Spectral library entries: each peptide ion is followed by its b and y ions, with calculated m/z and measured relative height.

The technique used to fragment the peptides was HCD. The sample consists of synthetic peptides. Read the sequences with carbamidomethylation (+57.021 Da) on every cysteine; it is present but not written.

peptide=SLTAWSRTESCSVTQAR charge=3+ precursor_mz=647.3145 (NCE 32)
159.092 = 8.0 <imm. W>
175.119 = 13.0 <y1>
201.123 = 29.0 <b2>
246.156 = 6.0 <y2>
302.171 = 8.0 <b3>
373.208 = 3.0 <b4>
374.215 = 4.0 <y3>
475.262 = 18.0 <y4>
559.287 = 2.0 <b5>
574.331 = 7.0 <y5>
661.363 = 13.0 <y6>
691.328 = 37.0 <y12(2+)>
784.368 = 79.0 <y13(2+)>
819.886 = 53.0 <y14(2+)>
821.393 = 5.0 <y7>
847.894 = 1.0 <b15(2+)>
870.410 = 100.0 <y15(2+)>
908.425 = 8.0 <y8>
1032.511 = 2.0 <b9>
1037.468 = 2.0 <y9>
1119.543 = 1.0 <b10>
1138.516 = 4.0 <y10>

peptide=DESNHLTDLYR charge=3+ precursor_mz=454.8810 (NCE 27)
175.119 = 10.0 <y1>
226.137 = 1.0 <y3(2+)>
245.077 = 30.0 <b2>
292.109 = 1.0 <b5(2+)>
338.182 = 26.0 <y2>
451.266 = 28.0 <y3>
459.246 = 45.0 <y7(2+)>
516.267 = 14.0 <y8(2+)>
559.783 = 100.0 <y9(2+)>
566.293 = 35.0 <y4>
583.211 = 6.0 <b5>
624.304 = 10.0 <y10(2+)>
667.341 = 57.0 <y5>
780.425 = 35.0 <y6>
912.369 = 3.0 <b8>
917.484 = 6.0 <y7>

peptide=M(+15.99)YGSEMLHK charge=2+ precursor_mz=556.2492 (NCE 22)
147.113 = 23.5 <y1>
284.172 = 21.6 <y2>
311.106 = 49.0 <b2>
368.127 = 11.8 <b3>
397.256 = 7.8 <y3>
401.200 = 3.9 <y7(2+)>
455.159 = 3.9 <b4>
482.731 = 3.9 <y8(2+)>
483.196 = 7.8 <b8(2+)>
528.296 = 9.8 <y4>
584.202 = 3.9 <b5>
657.339 = 9.8 <y5>
715.243 = 3.9 <b6>
744.371 = 19.6 <y6>
801.392 = 100.0 <y7>
828.327 = 7.8 <b7>
964.456 = 13.7 <y8>
965.386 = 19.6 <b8>

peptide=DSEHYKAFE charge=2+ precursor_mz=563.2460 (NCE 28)
148.060 = 58.2 <y1>
203.066 = 17.9 <b2>
295.129 = 86.6 <y2>
332.109 = 3.0 <b3>
366.166 = 7.5 <y3>
380.667 = 3.0 <b6(2+)>
397.695 = 77.6 <y6(2+)>
416.185 = 16.4 <b7(2+)>
462.217 = 31.3 <y7(2+)>
469.168 = 47.8 <b4>
489.719 = 100.0 <b8(2+)>
494.261 = 29.9 <y4>
505.733 = 65.7 <y8(2+)>
632.231 = 34.3 <b5>
657.324 = 61.2 <y5>
760.326 = 34.3 <b6>
794.383 = 41.8 <y6>
831.363 = 52.2 <b7>
923.426 = 7.5 <y7>
978.432 = 22.4 <b8>

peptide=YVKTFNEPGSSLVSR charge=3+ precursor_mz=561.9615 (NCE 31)
175.119 = 8.3 <y1>
262.151 = 11.5 <y2>
263.139 = 14.6 <b2>
361.219 = 25.0 <y3>
401.725 = 80.2 <y8(2+)>
441.721 = 4.2 <b7(2+)>
474.303 = 16.7 <y4>
561.336 = 36.5 <y5>
639.350 = 4.2 <b5>
648.367 = 28.1 <y6>
662.333 = 1.0 <b12(2+)>
705.389 = 63.5 <y7>
711.373 = 18.8 <y13(2+)>
711.867 = 13.5 <b13(2+)>
753.393 = 9.4 <b6>
760.907 = 2.1 <y14(2+)>
802.442 = 100.0 <y8>
882.436 = 18.8 <b7>
931.484 = 2.1 <y9>

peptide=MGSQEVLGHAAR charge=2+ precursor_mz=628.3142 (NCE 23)
175.119 = 17.0 <y1>
189.069 = 8.0 <b2>
246.156 = 18.0 <y2>
276.101 = 5.0 <b3>
317.193 = 23.0 <y3>
404.160 = 16.0 <b4>
454.252 = 26.0 <y4>
490.767 = 16.0 <y9(2+)>
511.274 = 89.0 <y5>
533.202 = 22.0 <b5>
534.283 = 61.0 <y10(2+)>
562.794 = 45.0 <y11(2+)>
624.358 = 100.0 <y6>
632.271 = 34.0 <b6>
723.426 = 55.0 <y7>
745.355 = 27.0 <b7>
802.376 = 10.0 <b8>
852.469 = 42.0 <y8>
939.435 = 15.0 <b9>
980.527 = 6.0 <y9>
1010.472 = 13.0 <b10>
1067.559 = 3.0 <y10>
1081.510 = 9.0 <b11>
1124.581 = 7.0 <y11>

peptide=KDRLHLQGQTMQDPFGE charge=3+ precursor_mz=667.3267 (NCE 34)
148.060 = 67.5 <y1>
205.082 = 72.5 <y2>
244.129 = 2.5 <b2>
257.161 = 2.5 <b4(2+)>
352.150 = 12.5 <y3>
400.230 = 2.5 <b3>
446.262 = 10.0 <b7(2+)>
449.203 = 32.5 <y4>
474.772 = 2.5 <b8(2+)>
513.314 = 5.0 <b4>
538.802 = 22.5 <b9(2+)>
564.230 = 5.0 <y5>
589.325 = 42.5 <b10(2+)>
650.373 = 15.0 <b5>
654.846 = 37.5 <b11(2+)>
718.875 = 27.5 <b12(2+)>
763.457 = 10.0 <b6>
776.388 = 100.0 <b13(2+)>
824.915 = 10.0 <b14(2+)>
891.516 = 10.0 <b7>
898.449 = 7.5 <b15(2+)>
926.960 = 5.0 <b16(2+)>
948.537 = 5.0 <b8>
1076.596 = 5.0 <b9>

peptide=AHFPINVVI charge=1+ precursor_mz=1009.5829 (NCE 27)
209.103 = 27.0 <b2>
356.172 = 94.0 <b3>
566.309 = 31.0 <b5>
654.419 = 67.0 <y6>
680.352 = 17.0 <b6>
779.420 = 100.0 <b7>
801.487 = 45.0 <y7>
878.488 = 69.0 <b8>

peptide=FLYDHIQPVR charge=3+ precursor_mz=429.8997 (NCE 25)
175.119 = 3.0 <y1>
261.160 = 10.0 <b2>
371.240 = 12.0 <y3>
375.224 = 18.0 <y6(2+)>
432.738 = 11.0 <y7(2+)>
499.299 = 12.0 <y4>
514.270 = 100.0 <y8(2+)>
570.812 = 42.0 <y9(2+)>
612.383 = 8.0 <y5>
676.309 = 1.0 <b5>
749.442 = 3.0 <y6>
864.469 = 2.0 <y7>

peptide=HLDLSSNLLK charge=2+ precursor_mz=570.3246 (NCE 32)
147.113 = 62.9 <y1>
251.150 = 100.0 <b2>
260.197 = 45.2 <y2>
283.650 = 6.5 <b5(2+)>
366.177 = 24.2 <b3>
373.281 = 11.3 <y3>
384.188 = 4.8 <b7(2+)>
440.730 = 4.8 <b8(2+)>
479.261 = 17.7 <b4>
487.324 = 4.8 <y4>
497.272 = 3.2 <b9(2+)>
566.293 = 16.1 <b5>
574.356 = 8.1 <y5>
653.325 = 9.7 <b6>
661.388 = 16.1 <y6>
767.368 = 93.6 <b7>
774.472 = 17.7 <y7>
880.452 = 82.3 <b8>
889.499 = 85.5 <y8>
993.536 = 16.1 <b9>
1002.583 = 40.3 <y9>

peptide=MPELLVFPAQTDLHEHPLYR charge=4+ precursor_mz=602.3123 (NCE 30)
175.119 = 8.0 <y1>
229.101 = 4.0 <b2>
274.663 = 2.0 <y4(2+)>
338.182 = 3.0 <y2>
358.143 = 10.0 <b3>
471.227 = 17.0 <b4>
476.243 = 13.0 <y7(2+)>
526.267 = 65.0 <y13(3+)>
532.785 = 20.0 <y8(2+)>
548.319 = 37.0 <y4>
575.290 = 15.0 <y14(3+)>
584.311 = 37.0 <b5>
590.299 = 11.0 <y9(2+)>
640.823 = 38.0 <y10(2+)>
683.380 = 53.0 <b6>
685.378 = 31.0 <y5>
704.852 = 35.0 <y11(2+)>
740.371 = 52.0 <y12(2+)>
788.897 = 100.0 <y13(2+)>
814.421 = 18.0 <y6>
830.448 = 29.0 <b7>
862.431 = 11.0 <y14(2+)>
951.480 = 14.0 <y7>
1064.564 = 4.0 <y8>

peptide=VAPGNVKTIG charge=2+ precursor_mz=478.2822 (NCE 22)
171.113 = 6.0 <b2>
393.229 = 100.0 <y8(2+)>
428.748 = 4.0 <y9(2+)>
688.399 = 2.0 <y7>
785.452 = 12.0 <y8>